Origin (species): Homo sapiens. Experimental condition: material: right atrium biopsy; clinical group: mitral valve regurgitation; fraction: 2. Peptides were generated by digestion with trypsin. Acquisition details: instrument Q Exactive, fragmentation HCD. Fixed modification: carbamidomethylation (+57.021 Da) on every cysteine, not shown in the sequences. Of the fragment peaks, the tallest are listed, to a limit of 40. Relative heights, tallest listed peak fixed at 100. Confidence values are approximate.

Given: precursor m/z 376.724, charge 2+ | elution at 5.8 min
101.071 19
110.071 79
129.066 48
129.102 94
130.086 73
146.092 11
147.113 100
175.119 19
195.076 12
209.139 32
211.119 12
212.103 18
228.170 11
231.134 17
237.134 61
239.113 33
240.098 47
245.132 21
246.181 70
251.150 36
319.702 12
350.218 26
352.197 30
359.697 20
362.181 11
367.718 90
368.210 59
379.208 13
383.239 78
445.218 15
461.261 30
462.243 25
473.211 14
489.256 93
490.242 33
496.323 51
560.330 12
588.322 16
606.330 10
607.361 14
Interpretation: KGPSHVK (moderate, 80%) / anything else (very low, 20%)
Neutral mass: 751.433 Da
Fragment annotation: [(147.113, "y(1)"), (246.181, "y(2)"), (383.239, "y(3)"), (606.330, "b(6)"), (129.102, "y(1)-H2O"), (130.086, "y(1)-NH3"), (228.170, "y(2)-H2O"), (352.197, "b(4)-H2O"), (489.256, "b(5)-H2O"), (490.242, "b(5)-NH3"), (245.132, "b(5)-H2O^2+"), (588.322, "b(6)-H2O"), (367.718, "parent-H2O^2+"), (368.210, "parent-NH3^2+"), (209.139, "int(HV-CO)"), (237.134, "int(HV)"), (110.071, "H immonium")]